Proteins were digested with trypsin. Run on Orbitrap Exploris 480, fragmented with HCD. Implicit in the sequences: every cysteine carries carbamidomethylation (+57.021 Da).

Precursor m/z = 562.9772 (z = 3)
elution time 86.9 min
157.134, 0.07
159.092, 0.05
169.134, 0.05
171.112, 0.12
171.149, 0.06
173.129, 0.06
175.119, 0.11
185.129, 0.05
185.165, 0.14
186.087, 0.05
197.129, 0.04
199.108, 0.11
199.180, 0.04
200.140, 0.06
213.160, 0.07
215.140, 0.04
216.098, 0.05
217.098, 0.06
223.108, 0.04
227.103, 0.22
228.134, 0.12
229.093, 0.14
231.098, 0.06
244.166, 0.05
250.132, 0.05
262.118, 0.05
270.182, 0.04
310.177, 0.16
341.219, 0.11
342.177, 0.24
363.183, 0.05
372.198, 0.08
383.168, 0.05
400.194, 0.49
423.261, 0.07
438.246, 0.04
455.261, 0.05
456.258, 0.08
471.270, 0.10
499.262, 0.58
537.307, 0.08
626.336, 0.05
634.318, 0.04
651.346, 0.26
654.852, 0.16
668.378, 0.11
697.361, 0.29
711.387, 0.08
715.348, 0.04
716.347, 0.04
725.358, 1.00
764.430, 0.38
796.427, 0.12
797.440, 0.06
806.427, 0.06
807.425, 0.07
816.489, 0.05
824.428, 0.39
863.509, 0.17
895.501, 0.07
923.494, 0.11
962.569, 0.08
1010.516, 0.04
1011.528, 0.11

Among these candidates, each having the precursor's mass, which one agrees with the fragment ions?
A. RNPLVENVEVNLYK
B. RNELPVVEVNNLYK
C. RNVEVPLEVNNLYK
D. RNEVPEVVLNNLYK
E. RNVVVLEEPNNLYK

Answer D: RNEVPEVVLNNLYK.

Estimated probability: 99%
Peak labels: 169.134 = int(VP-CO), 185.165 = int(VL-CO), 197.129 = int(VP), 199.108 = int(PE-CO), 200.140 = int(LN-CO), 213.160 = int(VL), 227.103 = int(PE), 228.134 = int(LN), 229.093 = int(NN), 250.132 = b4(2+), 310.177 = y2, 342.177 = int(LNN), 363.183 = b6(2+), 372.198 = a3, 383.168 = b3-NH3, 400.194 = b3, 423.261 = y3, 455.261 = int(LNNL), 471.270 = a4, 499.262 = b4, 537.307 = y4, 634.318 = y5-NH3, 651.346 = y5, 697.361 = a6, 725.358 = b6, 764.430 = y6, 796.427 = a7, 824.428 = b7, 895.501 = a8, 923.494 = b8, 962.569 = y8